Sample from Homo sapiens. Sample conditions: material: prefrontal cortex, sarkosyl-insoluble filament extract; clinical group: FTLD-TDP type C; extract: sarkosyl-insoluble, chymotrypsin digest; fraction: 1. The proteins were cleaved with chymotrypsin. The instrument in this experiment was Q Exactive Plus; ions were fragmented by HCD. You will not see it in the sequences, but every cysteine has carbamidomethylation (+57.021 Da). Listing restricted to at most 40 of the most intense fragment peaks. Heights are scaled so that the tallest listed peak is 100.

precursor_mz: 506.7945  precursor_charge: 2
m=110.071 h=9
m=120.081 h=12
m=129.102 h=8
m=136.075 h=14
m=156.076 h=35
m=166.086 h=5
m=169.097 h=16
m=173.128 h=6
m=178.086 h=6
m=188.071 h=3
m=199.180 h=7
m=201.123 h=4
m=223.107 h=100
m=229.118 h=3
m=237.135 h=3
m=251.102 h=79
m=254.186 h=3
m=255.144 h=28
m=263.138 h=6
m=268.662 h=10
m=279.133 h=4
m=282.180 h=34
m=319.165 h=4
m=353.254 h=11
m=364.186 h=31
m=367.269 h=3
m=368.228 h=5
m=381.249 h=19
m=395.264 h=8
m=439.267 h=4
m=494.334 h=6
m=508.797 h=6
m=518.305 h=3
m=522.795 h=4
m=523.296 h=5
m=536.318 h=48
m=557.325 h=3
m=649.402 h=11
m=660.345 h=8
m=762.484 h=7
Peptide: SYLLPAIVH (99%)
Modifications: none; Chemical formula: C49H77N11O12; Calculated monoisotopic mass: 1011.5753 Da; Error: -0.9 ppm; Cleavages seen: 7 of 8; Protein: Probable ATP-dependent RNA helicase DDX5 (DDX5, P17844); Location: 147-155; Species: Homo sapiens; Termini: one end was not made by the enzyme
Annotation: 156.076 y1 | 255.144 y2 | 368.228 y3 | 439.267 y4 | 536.318 y5 | 268.662 y5 2+ | 649.402 y6 | 762.484 y7 | 251.102 b2 | 364.186 b3 | 237.135 y2-H2O | 223.107 a2 | 169.097 int. PA | 282.180 int. LPA | 381.249 int. PAIV | 395.264 int. LLPA | 110.071 H immonium | 136.075 Y immonium